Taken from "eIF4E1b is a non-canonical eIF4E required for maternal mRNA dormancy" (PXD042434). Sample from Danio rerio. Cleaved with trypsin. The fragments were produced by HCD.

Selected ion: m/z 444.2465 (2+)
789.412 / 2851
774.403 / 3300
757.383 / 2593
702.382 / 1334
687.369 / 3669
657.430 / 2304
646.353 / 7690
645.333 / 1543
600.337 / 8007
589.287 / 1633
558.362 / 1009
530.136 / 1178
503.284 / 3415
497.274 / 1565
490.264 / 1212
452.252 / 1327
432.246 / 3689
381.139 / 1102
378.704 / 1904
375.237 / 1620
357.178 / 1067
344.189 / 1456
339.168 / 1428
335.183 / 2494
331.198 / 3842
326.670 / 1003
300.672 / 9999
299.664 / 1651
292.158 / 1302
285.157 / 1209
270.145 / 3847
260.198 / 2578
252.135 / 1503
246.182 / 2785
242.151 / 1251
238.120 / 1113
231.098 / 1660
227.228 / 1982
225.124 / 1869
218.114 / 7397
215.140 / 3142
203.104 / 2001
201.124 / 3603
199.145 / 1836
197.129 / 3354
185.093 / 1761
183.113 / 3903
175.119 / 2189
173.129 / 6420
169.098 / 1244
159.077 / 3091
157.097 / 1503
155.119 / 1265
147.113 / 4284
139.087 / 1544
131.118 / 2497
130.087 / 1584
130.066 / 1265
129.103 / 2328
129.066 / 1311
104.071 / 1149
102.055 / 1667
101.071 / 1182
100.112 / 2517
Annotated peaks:
y1 +K	147.113
y7	774.403
b2 +LQ	242.151
b3 +D	357.178
y1-H2O	129.103
y1-NH3	130.087
y2-NH3	201.124
b2-NH3	225.124
b3-H2O	339.168
b4-H2O	452.252
immonium Q	101.071
immonium E	102.055
Peptide matches:
#1 LQDLEAAK (confidence 0.70)